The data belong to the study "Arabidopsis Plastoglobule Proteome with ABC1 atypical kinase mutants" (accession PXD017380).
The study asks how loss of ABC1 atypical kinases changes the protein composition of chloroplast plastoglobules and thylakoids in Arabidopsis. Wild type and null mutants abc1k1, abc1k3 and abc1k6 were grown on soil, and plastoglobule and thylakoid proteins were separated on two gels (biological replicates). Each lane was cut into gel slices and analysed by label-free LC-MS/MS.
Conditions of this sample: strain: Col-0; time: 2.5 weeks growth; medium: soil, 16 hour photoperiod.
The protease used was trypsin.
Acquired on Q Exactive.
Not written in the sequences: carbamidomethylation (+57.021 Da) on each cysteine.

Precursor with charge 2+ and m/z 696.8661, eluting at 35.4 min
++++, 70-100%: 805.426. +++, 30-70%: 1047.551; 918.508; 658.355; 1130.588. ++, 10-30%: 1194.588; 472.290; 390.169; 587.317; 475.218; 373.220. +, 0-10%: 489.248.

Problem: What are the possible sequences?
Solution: VVM[Oxidation]ELFADVTPR (0.99)

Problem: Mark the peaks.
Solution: 373.220 y_3 | 390.169 int(M[Oxidation]EL) | 472.290 y_4 | 587.317 y_5 | 658.355 y_6 | 805.426 y_7 | 918.508 y_8 | 1047.551 y_9 | 1130.588 y_10-CH4SO | 1194.588 y_10

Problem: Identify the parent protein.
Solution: Peptidyl-prolyl cis-trans isomerase CYP19-3 (CYP19-3, Q38867), residues 20 to 31.

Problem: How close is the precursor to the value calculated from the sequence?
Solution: The error is +4.1 ppm, given a calculated m/z of 696.8632.